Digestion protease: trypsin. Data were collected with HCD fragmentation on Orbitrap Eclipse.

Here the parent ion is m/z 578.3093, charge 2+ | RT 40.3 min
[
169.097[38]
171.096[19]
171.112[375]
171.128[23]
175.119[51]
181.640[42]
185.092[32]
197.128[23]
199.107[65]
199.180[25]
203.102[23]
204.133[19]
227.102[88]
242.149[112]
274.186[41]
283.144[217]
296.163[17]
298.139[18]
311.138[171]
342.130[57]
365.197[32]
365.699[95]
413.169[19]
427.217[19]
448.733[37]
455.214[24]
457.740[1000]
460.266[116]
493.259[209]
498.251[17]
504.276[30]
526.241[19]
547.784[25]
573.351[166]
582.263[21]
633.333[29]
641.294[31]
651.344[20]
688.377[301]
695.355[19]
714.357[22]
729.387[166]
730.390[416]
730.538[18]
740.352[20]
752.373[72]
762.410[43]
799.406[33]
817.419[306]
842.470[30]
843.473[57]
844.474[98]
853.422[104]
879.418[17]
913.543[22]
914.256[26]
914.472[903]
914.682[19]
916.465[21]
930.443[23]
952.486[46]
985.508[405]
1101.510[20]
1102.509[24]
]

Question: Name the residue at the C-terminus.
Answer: Arginine (R)

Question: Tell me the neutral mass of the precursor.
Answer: The neutral mass is 1154.604 Da, from (m/z − 1.00728) × 2.

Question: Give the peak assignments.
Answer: 175.119: y1; 274.186: y2; 460.266: y3; 573.351: y4; 688.377: y5; 817.419: y6; 914.472: y7; 457.740: y7++; 985.508: y8; 493.259: y8++; 171.112: b2; 242.149: b3; 799.406: y6-H2O; 448.733: y7-H2O++; 169.097: int AP; 199.107: int PE-CO; 227.102: int PE; 298.139: int APE; 342.130: int PED; 413.169: int APED; 455.214: int PEDI; 641.294: int PEDIW

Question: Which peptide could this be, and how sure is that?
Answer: AVAPEDIWVR - 99%

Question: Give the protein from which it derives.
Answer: Large ribosomal subunit protein uL10 (RPP0, P05317), residues 113 to 122.

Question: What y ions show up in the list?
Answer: y1, y2, y3, y4, y5, y6, y7 and y8.

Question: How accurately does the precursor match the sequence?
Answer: The calculated m/z is 578.3115, so the error is -3.8 ppm.

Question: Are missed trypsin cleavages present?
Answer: Missed cleavages: none.